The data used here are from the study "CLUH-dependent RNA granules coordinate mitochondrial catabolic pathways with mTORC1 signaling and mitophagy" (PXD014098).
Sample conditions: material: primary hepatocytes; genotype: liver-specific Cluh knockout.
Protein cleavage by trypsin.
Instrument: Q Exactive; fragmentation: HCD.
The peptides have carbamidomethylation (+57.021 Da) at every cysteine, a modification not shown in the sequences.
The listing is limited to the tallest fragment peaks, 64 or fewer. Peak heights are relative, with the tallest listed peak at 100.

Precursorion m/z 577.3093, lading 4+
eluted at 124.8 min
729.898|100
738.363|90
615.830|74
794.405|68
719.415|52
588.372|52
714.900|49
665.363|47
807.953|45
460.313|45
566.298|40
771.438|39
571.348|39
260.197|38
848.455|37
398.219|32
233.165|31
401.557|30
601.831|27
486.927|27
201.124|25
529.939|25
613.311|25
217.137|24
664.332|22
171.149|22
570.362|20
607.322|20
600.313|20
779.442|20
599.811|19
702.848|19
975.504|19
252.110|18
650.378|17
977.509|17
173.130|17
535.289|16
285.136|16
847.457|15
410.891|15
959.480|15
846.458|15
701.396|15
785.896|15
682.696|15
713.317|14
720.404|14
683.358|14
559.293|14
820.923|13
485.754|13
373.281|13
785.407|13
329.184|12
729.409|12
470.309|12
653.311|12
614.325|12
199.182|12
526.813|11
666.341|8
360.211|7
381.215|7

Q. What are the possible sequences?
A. LFHNTPGHRAVVEEMQSLLK
Confidence: very high, 99%

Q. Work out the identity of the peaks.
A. {"y(2)": 260.197, "y(3)": 373.281, "y(4)": 460.313, "y(5)": 588.372, "y(6)": 719.415, "y(6)^2": 360.211, "y(7)": 848.455, "y(8)": 977.509, "y(15)^2": 847.457, "y(18)^3": 682.696, "b(3)": 398.219, "b(5)": 613.311, "b(10)^2": 566.298, "b(11)^2": 615.830, "b(11)^3": 410.891, "b(12)^2": 665.363, "b(13)^3": 486.927, "b(14)^2": 794.405, "b(14)^3": 529.939, "y(5)-H2O": 570.362, "y(5)-NH3": 571.348, "y(6)-H2O": 701.396, "y(8)-H2O": 959.480, "b(11)-NH3^2": 607.322, "b(14)-H2O^2": 785.407, "b(14)-NH3^2": 785.896, "a(2)": 233.165, "int SL-CO": 173.130, "int SL": 201.124, "int HN": 252.110, "int FH": 285.136, "int QSL": 329.184}

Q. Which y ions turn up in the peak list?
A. y2, y3, y4, y5, y6, y7, y8, y15 and y18.

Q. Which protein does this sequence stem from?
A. Transducin beta-like protein 2 (Tbl2, Q9R099), residues 393 to 412.

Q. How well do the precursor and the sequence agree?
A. The calculated m/z is 577.3073, so the error is +3.5 ppm.